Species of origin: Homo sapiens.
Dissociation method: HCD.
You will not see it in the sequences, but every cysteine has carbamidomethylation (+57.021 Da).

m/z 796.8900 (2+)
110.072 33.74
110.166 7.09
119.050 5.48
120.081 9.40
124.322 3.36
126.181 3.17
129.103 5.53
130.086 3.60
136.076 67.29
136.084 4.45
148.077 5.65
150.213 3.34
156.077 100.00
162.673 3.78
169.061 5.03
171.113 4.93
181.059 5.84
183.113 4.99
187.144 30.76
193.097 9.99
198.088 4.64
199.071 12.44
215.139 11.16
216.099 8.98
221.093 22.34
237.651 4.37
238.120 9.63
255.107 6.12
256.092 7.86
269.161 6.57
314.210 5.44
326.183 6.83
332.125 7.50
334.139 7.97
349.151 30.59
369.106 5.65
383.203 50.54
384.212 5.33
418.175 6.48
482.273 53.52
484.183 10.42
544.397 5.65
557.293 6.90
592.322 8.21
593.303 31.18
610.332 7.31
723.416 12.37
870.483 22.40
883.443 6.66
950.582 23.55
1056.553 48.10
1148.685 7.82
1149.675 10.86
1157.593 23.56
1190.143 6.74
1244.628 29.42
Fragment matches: 156.077 [y(1)]; 136.076 [Imm-Y]; 482.273 [y(5)]; 383.203 [y(4)]; 1056.553 [y(10)]; 110.072 [Imm-H]; 593.303 [y(6)-NH3]; 349.151 [b(3)]; 1244.628 [y(12)]; 1157.593 [y(11)]; 870.483 [y(8)]; 221.093 [b(2)]; 723.416 [y(7)]; 193.097 [a(2)]; 120.081 [Imm-F]; 216.099 [int QS]; 334.139 [int GEF]; 332.125 [b(3)-NH3]; 610.332 [y(6)]; 326.183 [y(3)]; 269.161 [y(2)]; 418.175 [b(4)-H2O]; 171.113 [int GI]; 198.088 [int QS-H2O]
Sequences that fit:
#1 YGQSTGEFLQVGGIH, 99%
Chemical formula: C71H105N19O23 | Precursor error: +1.5 ppm | Intensity explained: 71% | Backbone bonds with an ion: 12 of 14